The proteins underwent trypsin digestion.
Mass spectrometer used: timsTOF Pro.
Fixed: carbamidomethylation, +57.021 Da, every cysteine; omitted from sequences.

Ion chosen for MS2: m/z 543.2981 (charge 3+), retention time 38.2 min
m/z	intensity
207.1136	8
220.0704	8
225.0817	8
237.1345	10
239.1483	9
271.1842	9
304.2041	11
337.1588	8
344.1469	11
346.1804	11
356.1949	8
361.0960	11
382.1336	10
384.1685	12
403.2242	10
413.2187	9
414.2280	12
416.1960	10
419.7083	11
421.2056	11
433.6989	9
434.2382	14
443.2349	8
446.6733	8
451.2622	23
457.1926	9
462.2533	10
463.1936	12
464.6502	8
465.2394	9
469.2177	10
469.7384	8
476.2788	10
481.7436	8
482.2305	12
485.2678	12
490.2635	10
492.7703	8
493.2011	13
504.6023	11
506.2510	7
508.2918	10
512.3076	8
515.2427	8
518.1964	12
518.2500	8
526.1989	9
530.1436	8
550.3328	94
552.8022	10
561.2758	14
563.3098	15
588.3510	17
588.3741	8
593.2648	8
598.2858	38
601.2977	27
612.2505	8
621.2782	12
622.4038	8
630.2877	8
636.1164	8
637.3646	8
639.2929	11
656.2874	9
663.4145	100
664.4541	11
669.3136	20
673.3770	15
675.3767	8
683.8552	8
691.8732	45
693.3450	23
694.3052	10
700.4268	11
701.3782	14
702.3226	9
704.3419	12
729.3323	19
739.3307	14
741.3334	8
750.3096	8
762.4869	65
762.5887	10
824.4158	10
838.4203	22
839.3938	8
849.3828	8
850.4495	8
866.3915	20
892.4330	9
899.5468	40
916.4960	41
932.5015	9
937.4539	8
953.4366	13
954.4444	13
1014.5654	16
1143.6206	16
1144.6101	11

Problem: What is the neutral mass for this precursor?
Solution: Mass (neutral) 1626.872 Da, computed as (m/z − 1.00728) × 3.

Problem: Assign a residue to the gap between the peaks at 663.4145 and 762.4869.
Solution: Peak-to-peak difference 99.0724; matches valine (V), residue mass 99.0684.

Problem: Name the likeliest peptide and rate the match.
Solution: VEQKEDHVLVYIR [high]

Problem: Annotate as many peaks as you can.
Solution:
- 451.2622: y3 +YIR
- 550.3328: y4 +V
- 663.4145: y5 +L
- 762.4869: y6 +V
- 899.5468: y7 +H
- 1014.5654: y8 +D
- 1143.6206: y9 +E
- 485.2678: b4
- 729.3323: b6 +ED
- 866.3915: b7 +H
- 433.6989: b7²⁺
- 434.2382: y3-NH3
- 563.3098: y9-H2O²⁺
- 691.8732: y11-NH3²⁺
- 849.3828: b7-NH3
- 382.1336: int. EDH
- 465.2394: int. DHVL
- 515.2427: int. EQKE

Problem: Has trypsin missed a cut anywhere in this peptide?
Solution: Number missed: 1, directly after K4.

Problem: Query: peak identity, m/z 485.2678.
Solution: The ion at m/z 485.2678 is b4, corresponding to the first 4 residues (VEQK), charge 1+.

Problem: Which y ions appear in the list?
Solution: y3, y4, y5, y6, y7, y8 and y9.

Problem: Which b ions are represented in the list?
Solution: b4, b6 and b7.